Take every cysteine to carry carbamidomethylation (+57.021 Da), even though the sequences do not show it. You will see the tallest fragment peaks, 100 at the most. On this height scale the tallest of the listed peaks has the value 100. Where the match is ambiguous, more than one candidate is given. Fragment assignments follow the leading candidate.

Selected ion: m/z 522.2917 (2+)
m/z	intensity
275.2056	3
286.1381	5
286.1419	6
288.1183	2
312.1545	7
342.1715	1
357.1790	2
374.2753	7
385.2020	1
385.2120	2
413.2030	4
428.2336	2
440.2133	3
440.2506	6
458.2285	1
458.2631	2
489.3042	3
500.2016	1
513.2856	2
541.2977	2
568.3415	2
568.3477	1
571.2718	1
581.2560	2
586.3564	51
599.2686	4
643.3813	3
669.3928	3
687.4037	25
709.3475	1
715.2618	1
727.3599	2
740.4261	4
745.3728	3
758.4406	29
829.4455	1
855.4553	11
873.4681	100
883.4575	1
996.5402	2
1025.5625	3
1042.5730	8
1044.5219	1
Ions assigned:
y2 +KK 275.2056
y3 +V 374.2753
y4 +D 489.3042
y5 +P 586.3564
y6 +T 687.4037
y7 +A 758.4406
y8 +D 873.4681
b3 +GID 286.1381
b4 +A 357.1790
b5 +T 458.2285
y5-H2O 568.3477
y6-H2O 669.3928
y7-H2O 740.4261
y8-H2O 855.4553
y8-H2O²⁺ 428.2336
b5-H2O 440.2133
parent-H2O²⁺ 513.2856
int DAT 288.1183
int PDV 312.1545
int TPDV 413.2030
int PDVK 440.2506
Rank 1: GIDATPDVKK (0.99)
Modified residues: none | Elemental formula: C45H78N12O16 | Calculated mass: 1042.5659 Da | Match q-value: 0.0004 | Protein match: OmpH family outer membrane protein (D1631_04805, A0A3M7LE65) | Neutral mass: 1042.569 Da | Stretches of unproven order: G1-I2

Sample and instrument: The origin of the sample is Chryseobacterium nematophagum. Recorded for this sample: material: culture supernatant (secreted proteins); time: overnight culture; extract: TCA precipitation. For digestion, trypsin was used. What were the spectra measured on? timsTOF HT.